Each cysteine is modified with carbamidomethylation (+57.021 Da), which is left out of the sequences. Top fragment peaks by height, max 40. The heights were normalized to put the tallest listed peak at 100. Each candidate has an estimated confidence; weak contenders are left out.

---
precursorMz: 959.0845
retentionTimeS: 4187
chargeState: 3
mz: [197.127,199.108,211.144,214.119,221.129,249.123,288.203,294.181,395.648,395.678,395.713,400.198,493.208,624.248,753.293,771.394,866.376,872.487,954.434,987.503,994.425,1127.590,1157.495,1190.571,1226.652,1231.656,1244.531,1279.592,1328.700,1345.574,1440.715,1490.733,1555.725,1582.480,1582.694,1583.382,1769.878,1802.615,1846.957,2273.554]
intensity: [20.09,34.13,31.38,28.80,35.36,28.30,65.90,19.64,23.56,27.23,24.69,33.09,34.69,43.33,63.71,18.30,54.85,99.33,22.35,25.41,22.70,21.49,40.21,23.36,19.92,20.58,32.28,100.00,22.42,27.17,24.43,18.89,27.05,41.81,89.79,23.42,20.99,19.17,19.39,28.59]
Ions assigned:
mz,ion
214.119,b2
400.198,b3
493.208,y4
624.248,y5
753.293,y6
866.376,y7
994.425,y8
1157.495,y9
1244.531,y10
1345.574,y11
1555.725,y13
Matches:
- VNWFSPTNDGDSPITSYQIEMCDAK, 90%
PTMs: only the fixed ones
Mass error: -5.6 ppm
Cleavages seen: 11 of 24
Protein: Titin (A0A5K4F423)
Protein's organism: Schistosoma mansoni
Observed mass: 2874.232 Da
Residues whose order the peaks leave open: V1-N2, F4-S12, P13-I14, C22-K25

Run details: The sample was sourced from Schistosoma mansoni. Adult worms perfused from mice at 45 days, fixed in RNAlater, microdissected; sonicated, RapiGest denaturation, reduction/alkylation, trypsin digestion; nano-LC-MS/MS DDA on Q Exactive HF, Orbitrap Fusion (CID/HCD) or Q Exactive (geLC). Experimental condition: material: esophageal fragment; time: adult, 45 days after mouse infection. Protein digestion was performed with trypsin.